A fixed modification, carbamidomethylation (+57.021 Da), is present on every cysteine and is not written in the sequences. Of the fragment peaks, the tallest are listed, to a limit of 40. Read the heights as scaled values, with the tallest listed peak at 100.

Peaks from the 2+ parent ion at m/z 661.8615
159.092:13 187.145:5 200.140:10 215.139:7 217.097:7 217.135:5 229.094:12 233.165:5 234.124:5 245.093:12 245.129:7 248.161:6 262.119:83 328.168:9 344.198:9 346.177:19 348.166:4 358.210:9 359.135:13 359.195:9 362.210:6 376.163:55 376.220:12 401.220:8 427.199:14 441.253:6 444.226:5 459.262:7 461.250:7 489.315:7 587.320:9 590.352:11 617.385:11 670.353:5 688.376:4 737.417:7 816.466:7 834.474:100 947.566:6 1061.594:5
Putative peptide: FNNIPFTIQTK
ID confidence: very strong, 99%
Elemental formula: C62H95N15O17
Calculated monoisotopic mass: 1321.7030 Da
Mass error: +4.1 ppm
Explained intensity: 81%
Bonds covered: 7 of 10
Protein match: EndoU domain-containing protein (101740108, A0A8R2APU2)
Location: 322-332
Measured neutral mass: 1321.708 Da
Order taken from the database: F1-N2, T7-I8, T10-K11
Fragment matches: 187.145 [int TI-CO], 215.139 [int TI], 217.135 [int PF-CO], 229.094 [int NN], 234.124 [a2], 245.093 [b2-NH3], 245.129 [int PF], 248.161 [y2], 262.119 [b2], 328.168 [int PFT-H2O], 344.198 [int FTI-H2O], 346.177 [int PFT], 348.166 [a3], 358.210 [y3-H2O], 359.135 [b3-NH3], 359.195 [y3-NH3], 362.210 [int FTI], 376.163 [b3], 376.220 [y3], 459.262 [int IPFT], 587.320 [int PFTIQ], 590.352 [y5], 737.417 [y6], 816.466 [y7-H2O], 834.474 [y7], 947.566 [y8], 1061.594 [y9]

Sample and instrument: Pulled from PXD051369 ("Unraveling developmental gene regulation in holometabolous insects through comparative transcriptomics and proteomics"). Origin (species): Bombyx mori. Proteolysis was carried out with trypsin. Acquired on Orbitrap Exploris 480 with HCD.